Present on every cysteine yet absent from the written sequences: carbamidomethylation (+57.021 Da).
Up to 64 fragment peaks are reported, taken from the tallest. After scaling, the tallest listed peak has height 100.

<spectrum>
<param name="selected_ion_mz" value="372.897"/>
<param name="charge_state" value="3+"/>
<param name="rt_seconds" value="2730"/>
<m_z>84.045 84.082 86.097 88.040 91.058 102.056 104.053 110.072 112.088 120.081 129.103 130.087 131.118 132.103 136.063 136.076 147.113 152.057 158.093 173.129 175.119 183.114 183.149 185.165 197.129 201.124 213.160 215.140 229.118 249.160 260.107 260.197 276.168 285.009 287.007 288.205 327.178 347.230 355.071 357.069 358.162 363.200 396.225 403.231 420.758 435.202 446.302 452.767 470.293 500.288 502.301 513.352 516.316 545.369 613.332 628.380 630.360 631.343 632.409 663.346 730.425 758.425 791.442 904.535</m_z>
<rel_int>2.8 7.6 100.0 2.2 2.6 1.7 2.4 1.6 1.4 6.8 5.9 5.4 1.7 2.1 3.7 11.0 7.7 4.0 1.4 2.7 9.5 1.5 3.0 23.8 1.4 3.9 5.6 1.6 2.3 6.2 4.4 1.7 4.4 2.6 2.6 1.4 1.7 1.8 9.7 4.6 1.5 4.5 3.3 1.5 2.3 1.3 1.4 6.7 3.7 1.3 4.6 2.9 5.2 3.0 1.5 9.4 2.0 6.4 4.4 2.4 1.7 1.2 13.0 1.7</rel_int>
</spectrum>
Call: LVLYDRPLK
How sure: very strong
Elemental formula: C53H89N13O13 | Intensity explained: 61% | Bond coverage: 7 of 8 | Protein: RNA-binding protein 15 (RBM15, Q96T37) | Residues: 238-246 | Organism: Homo sapiens | Neutral mass: 1115.669 Da | Residues the ladder does not order: R6-P7
Assigned peaks: 147.113 -> y1; 260.197 -> y2; 513.352 -> y4; 628.380 -> y5; 791.442 -> y6; 396.225 -> y6(2+); 904.535 -> y7; 452.767 -> y7(2+); 502.301 -> y8(2+); 213.160 -> b2; 129.103 -> y1-H2O; 130.087 -> y1-NH3; 185.165 -> a2; 435.202 -> int YDR; 84.082 -> immonium K-NH3; 86.097 -> immonium L/I; 88.040 -> immonium D; 112.088 -> immonium R-NH3; 136.076 -> immonium Y

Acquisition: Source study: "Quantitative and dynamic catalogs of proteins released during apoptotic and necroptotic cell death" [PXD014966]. The sample analysed here came from Homo sapiens. Conditions of this sample: treatment: vehicle (DMSO); time: 7 h; method: label-free. The digesting enzyme was trypsin. Fragmented by HCD.